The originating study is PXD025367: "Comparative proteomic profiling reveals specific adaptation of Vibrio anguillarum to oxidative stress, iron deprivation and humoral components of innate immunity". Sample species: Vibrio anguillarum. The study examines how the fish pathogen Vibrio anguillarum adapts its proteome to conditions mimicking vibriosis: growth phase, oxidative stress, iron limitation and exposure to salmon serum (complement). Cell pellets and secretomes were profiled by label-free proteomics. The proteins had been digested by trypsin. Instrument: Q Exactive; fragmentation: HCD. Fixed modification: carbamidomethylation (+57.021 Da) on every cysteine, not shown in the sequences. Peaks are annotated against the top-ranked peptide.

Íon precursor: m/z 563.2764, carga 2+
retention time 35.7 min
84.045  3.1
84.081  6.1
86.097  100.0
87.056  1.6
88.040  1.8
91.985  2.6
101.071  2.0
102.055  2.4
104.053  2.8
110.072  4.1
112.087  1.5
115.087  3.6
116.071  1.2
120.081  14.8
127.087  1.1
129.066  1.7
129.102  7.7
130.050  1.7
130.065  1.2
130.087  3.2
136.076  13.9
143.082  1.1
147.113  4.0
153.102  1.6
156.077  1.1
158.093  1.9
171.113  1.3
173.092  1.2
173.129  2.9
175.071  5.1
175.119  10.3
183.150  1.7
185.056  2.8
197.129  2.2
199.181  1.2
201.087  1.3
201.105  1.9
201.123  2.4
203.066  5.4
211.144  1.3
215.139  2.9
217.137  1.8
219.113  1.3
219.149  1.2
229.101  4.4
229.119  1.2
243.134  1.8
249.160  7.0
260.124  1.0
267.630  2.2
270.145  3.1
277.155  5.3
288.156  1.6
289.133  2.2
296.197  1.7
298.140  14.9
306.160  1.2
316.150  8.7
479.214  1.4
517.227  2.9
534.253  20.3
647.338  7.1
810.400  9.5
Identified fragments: 86.097 -> Imm-L/I; 88.040 -> a1; 104.053 -> Imm-M; 112.087 -> Imm-R-NH3; 136.076 -> Imm-Y; 158.093 -> y1-NH3; 173.129 -> int(SI-CO); 175.071 -> a2; 175.119 -> y1; 183.150 -> int(IP-CO); 185.056 -> b2-H2O; 201.105 -> int(PM-CO); 201.123 -> int(SI); 203.066 -> b2; 211.144 -> int(IP); 229.101 -> int(PM); 249.160 -> int(IY-CO); 267.630 -> y4++; 277.155 -> int(IY); 288.156 -> a3; 289.133 -> y2-NH3; 298.140 -> b3-H2O; 306.160 -> y2; 316.150 -> b3; 479.214 -> b4; 517.227 -> y4-NH3; 534.253 -> y4; 647.338 -> y5; 810.400 -> y6
Putative peptide: DSIYIPMMR (high, 99%)
PTMs: none; Formula: C49H80N12O14S2; Monoisotopic mass: 1124.5358 Da; Cleavages seen: 6 of 8; Source protein: GTPase Der (der, A0AAW4ADF3); Location: 243-251; Order taken from the database: D1-S2, P6-M7